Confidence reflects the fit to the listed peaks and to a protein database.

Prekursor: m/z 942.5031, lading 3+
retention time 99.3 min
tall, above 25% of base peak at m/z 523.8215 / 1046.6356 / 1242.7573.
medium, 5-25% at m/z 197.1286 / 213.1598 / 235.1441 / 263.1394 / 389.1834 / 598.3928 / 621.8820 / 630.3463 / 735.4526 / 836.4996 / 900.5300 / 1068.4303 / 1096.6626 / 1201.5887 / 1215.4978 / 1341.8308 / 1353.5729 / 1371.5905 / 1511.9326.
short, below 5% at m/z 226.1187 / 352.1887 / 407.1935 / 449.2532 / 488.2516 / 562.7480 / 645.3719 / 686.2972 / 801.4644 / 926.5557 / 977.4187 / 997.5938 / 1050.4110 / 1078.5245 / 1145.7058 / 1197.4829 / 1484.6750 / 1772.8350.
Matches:
1) YVGSVTEDGC(+57.02)FVGLVPVPLTHPLAAVK: almost certain, 99%
PTMs: carbamidomethylation on C10
Chemical formula: C130H205N31O37S
Theoretical neutral mass: 2824.4833 Da
Precursor error: +1.5 ppm
Share of listed intensity explained: 84%
Backbone bonds with an ion: 13 of 26
Protein match: Aspartate kinase/homoserine dehydrogenase (MXAN_2278, Q1DA24)
Organism: Myxococcus xanthus
Observed mass: 2824.487 Da
Residues the ladder does not order: Y1-V2, G3-S4, V5-C10, P18-L19, P22-K27
Fragment assignments: 598.3928: y6, 735.4526: y7, 836.4996: y8, 1046.6356: y10, 523.8215: y10(2+), 1145.7058: y11, 1242.7573: y12, 621.8820: y12(2+), 1341.8308: y13, 1511.9326: y15, 263.1394: b2, 407.1935: b4, 1068.4303: b10, 1215.4978: b11, 1371.5905: b13, 1484.6750: b14, 389.1834: b4-H2O, 488.2516: b5-H2O, 1050.4110: b10-H2O, 1197.4829: b11-H2O, 1353.5729: b13-H2O, 235.1441: a2, 197.1286: internal VP, 213.1598: internal LV, 449.2532: internal PLTH, 645.3719: internal PVPLTH

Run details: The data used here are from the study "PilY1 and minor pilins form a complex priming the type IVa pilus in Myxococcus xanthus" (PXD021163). Source species: Myxococcus xanthus DK 1622. Recorded for this sample: strain: DK1622 derivative. Protease used: trypsin. MS/MS acquired on Q Exactive.